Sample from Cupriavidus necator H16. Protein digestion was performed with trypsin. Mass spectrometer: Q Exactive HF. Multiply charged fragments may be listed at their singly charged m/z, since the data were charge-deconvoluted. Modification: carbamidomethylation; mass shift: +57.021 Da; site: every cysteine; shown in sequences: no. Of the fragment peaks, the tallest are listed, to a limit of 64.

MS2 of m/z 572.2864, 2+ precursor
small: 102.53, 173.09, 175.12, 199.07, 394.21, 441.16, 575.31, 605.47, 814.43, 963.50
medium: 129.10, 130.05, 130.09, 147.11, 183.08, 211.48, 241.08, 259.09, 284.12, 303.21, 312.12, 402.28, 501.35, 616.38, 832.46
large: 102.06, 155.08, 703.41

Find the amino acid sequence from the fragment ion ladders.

A neutral mass of 1142.558 Da follows from the precursor at m/z 572.2864 with charge 2+.

Here is the y series, read from the C-terminus and starting from water plus a proton (19.018):
y1 147.11: +128.09 = K
y2 303.21: +156.10 = R
y3 402.28: +99.07 = V
y4 501.35: +99.07 = V
y5 616.38: +115.03 = D
y6 703.41: +87.03 = S
y7 832.46: +129.05 = E
How far from the last y ion to MH+? 311.11 = an unresolved gap

From a start of one proton (1.007), the b ions read from the N-terminal end:
b 183.08: +182.07 = an unresolved gap
b 312.12: +129.04 = E
b 441.16: +129.04 = E

So far the sequence reads (182.07 Da)EESDVVRK, with masses in place of the unread parts.

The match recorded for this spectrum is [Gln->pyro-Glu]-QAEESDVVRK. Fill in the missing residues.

Gap 182.07 -> [Gln->pyro-Glu]-QA (182.069)
Calculated mass 1142.557 Da; observed 1142.558 Da.

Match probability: 99%
Explained peaks: {"y1+": 147.11, "y2+": 303.21, "y3+": 402.28, "y4+": 501.35, "y5+": 616.38, "y6+": 703.41, "y7+": 832.46, "b2+": 183.08, "b3+": 312.12, "b4+": 441.16, "y1-H2O+": 129.10, "y1-NH3+": 130.09, "y7-H2O+": 814.43, "a2+": 155.08, "a3+": 284.12, "internal EE-H2O": 241.08, "internal EE": 259.09, "imm(E)": 102.06}